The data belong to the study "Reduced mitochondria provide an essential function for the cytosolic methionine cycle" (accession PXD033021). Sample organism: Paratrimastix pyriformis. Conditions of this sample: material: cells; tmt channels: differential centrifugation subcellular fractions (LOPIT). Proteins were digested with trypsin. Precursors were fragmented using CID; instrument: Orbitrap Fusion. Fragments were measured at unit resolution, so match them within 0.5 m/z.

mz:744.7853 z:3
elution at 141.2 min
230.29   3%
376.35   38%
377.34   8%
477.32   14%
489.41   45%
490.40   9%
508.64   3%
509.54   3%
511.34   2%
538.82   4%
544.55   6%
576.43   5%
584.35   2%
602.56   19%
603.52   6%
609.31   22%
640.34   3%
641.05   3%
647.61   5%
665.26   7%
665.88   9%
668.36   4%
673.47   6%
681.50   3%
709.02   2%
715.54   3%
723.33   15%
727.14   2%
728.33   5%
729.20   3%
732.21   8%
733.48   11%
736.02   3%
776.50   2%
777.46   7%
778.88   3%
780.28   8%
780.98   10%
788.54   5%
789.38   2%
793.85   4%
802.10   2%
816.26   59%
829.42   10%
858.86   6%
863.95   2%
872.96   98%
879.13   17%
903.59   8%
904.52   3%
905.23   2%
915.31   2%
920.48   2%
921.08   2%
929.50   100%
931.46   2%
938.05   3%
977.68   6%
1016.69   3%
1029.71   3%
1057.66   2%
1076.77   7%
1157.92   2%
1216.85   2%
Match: [TMT6plex]-LHLALPAAAELDDALLK[TMT6plex] - confident
Elemental formula: C97[13C]8H176N22[15N]2O28; Monoisotopic mass: 2231.3295 Da; Mass error: +2.0 ppm; Backbone bonds with an ion: 7 of 16; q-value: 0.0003
Annotation: b16²⁺ at 929.50, b15²⁺ at 872.96, b14²⁺ at 816.26, y2 at 489.41, y1 at 376.35, y9²⁺ or b10²⁺ at 609.31, y3 at 602.56, b12²⁺ at 723.33, y2 M+1 at 490.40, b11²⁺ at 665.88, y6 at 903.59, y1 M+1 at 377.34, y3 M+1 at 603.52, y4 at 673.47, b9²⁺ at 544.55, y5 at 788.54, y6 M+1 at 904.52, y5 M+1 at 789.38